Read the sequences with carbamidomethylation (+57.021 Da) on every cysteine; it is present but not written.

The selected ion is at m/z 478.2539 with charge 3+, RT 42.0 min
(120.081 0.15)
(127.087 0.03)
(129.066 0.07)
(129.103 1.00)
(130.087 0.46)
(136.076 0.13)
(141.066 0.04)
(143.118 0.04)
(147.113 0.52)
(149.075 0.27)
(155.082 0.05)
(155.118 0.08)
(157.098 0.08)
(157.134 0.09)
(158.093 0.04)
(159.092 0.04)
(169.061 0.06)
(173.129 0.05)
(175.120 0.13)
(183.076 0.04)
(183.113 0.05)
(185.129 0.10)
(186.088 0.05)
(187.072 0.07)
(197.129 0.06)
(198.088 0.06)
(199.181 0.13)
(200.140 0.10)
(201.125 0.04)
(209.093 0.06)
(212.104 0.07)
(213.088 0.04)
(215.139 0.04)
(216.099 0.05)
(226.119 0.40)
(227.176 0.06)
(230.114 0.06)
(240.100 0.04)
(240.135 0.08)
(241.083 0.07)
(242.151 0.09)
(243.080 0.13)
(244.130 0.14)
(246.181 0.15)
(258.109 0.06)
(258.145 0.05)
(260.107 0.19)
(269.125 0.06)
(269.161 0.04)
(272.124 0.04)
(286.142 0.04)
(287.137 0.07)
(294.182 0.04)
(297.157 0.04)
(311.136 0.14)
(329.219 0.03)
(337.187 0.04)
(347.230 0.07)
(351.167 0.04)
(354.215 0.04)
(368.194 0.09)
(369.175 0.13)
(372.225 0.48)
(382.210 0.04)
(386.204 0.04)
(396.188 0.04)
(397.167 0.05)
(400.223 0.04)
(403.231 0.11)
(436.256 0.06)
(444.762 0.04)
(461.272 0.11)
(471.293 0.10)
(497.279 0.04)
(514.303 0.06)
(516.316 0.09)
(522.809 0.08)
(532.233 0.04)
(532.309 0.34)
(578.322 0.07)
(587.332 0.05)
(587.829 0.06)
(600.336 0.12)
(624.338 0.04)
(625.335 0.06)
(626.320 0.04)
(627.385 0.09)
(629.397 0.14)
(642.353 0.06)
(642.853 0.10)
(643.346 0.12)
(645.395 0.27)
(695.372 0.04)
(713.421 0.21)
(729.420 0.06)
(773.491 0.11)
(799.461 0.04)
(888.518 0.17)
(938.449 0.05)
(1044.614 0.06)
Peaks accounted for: 147.113 -> y1, 246.181 -> y2, 347.230 -> y3, 461.272 -> y4, 532.309 -> y5, 645.395 -> y6, 773.491 -> y7, 888.518 -> y8, 444.762 -> y8(2+), 1044.614 -> y10, 522.809 -> y10(2+), 587.332 -> y11(2+), 260.107 -> b2, 129.103 -> y1-18, 130.087 -> y1-17, 329.219 -> y3-18, 514.303 -> y5-18, 258.145 -> y5-17(2+), 627.385 -> y6-18, 578.322 -> y11-18(2+), 642.353 -> y12-18(2+), 243.080 -> b2-17, 269.125 -> internal ANT-18, 272.124 -> internal GVD, 286.142 -> internal EGV, 287.137 -> internal ANT, 386.204 -> internal ANTV, 400.223 -> internal GVDK, 587.829 -> y11(2+)+i
Possible identities:
#1 MQEGVDKLANTVK | 0.99
Modified residues: none
Formula: C60H105N17O21S
Theoretical neutral mass: 1431.7392 Da
Precursor error: +0.5 ppm
Intensity explained: 43%
Cleavages seen: 10 of 12
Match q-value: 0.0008
Residues whose order the peaks leave open: M1-Q2, G4-V5

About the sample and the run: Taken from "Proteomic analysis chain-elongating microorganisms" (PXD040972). Recorded for this sample: organism: Clostridium kluyveri-dominated enrichment culture; material: cell pellet; medium: mineral medium. Protease for the digest: trypsin. Instrument = Q Exactive; fragmentation = HCD.